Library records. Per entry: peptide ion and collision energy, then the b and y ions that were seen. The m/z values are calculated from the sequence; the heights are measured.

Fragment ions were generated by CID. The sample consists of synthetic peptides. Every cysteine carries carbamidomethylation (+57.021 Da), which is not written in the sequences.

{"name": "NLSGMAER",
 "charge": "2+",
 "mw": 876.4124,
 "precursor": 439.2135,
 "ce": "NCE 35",
 "peak_list": [[175.119,1,"y1"],[228.134,39,"b2"],[282.134,1,"y5 2+"],[304.162,1,"y2"],[315.166,6,"b3"],[325.650,1,"y6 2+"],[372.188,1,"b4"],[375.199,5,"y3"],[382.192,3,"y7 2+"],[503.228,2,"b5"],[506.239,3,"y4"],[563.261,21,"y5"],[574.265,1,"b6"],[650.293,100,"y6"],[703.308,1,"b7"],[763.377,1,"y7"]]}

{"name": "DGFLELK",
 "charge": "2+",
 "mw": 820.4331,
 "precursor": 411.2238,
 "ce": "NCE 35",
 "peak_list": [[147.113,13,"y1"],[173.056,13,"b2"],[251.665,1,"y4 2+"],[260.197,47,"y2"],[320.124,19,"b3"],[325.200,18,"y5 2+"],[353.710,7,"y6 2+"],[389.239,63,"y3"],[433.208,8,"b4"],[502.324,100,"y4"],[562.251,15,"b5"],[649.392,42,"y5"],[675.335,12,"b6"],[706.413,8,"y6"]]}

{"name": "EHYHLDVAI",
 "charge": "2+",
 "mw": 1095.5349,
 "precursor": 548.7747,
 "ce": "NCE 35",
 "peak_list": [[203.139,11,"y2"],[267.109,2,"b2"],[284.119,1,"b4 2+"],[302.207,2,"y3"],[334.192,1,"y6 2+"],[398.175,3,"b6 2+"],[415.724,1,"y7 2+"],[417.234,2,"y4"],[430.172,1,"b3"],[447.709,27,"b7 2+"],[483.227,100,"b8 2+"],[530.318,7,"y5"],[567.231,1,"b4"],[667.377,1,"y6"],[680.315,3,"b5"],[795.342,4,"b6"],[830.441,4,"y7"],[894.410,17,"b7"],[965.448,10,"b8"],[967.500,1,"y8"]]}

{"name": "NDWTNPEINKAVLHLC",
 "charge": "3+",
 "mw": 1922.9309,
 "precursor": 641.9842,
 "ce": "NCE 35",
 "peak_list": [[179.048,1,"y1"],[215.099,1,"y3 2+"],[230.077,8,"b2"],[292.133,2,"y2"],[356.694,1,"y6 2+"],[416.156,18,"b3"],[420.742,1,"y7 2+"],[429.191,2,"y3"],[477.763,2,"y8 2+"],[517.204,4,"b4"],[534.305,2,"y9 2+"],[542.276,5,"y4"],[631.247,18,"b5"],[641.344,1,"y5"],[642.304,1,"b11 2+"],[647.353,6,"y11 2+"],[691.839,1,"b12 2+"],[704.374,26,"y12 2+"],[712.381,3,"y6"],[728.300,1,"b6"],[748.381,1,"b13 2+"],[754.898,87,"y13 2+"],[840.476,6,"y7"],[847.938,100,"y14 2+"],[857.342,1,"b7"],[873.452,2,"b15 2+"],[905.451,6,"y15 2+"],[954.519,1,"y8"],[970.427,1,"b8"],[1067.603,1,"y9"],[1196.646,1,"y10"],[1293.698,1,"y11"],[1508.789,1,"y13"]]}

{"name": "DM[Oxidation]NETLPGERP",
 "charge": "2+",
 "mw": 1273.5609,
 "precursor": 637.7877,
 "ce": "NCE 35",
 "peak_list": [[263.070,2,"b2"],[272.172,5,"y2"],[278.148,1,"y5 2+"],[377.113,1,"b3"],[385.214,1,"y7 2+"],[401.214,1,"y3"],[458.236,5,"y4"],[506.155,9,"b4"],[555.289,100,"y5"],[580.256,17,"b10 2+"],[580.274,17,"y10 2+"],[607.203,6,"b5"],[668.373,10,"y6"],[720.287,38,"b6"],[769.420,15,"y7"],[817.340,2,"b7"],[874.361,1,"b8"],[898.463,4,"y8"],[1003.404,6,"b9"],[1012.506,6,"y9"],[1159.505,3,"b10"],[1159.541,3,"y10"]]}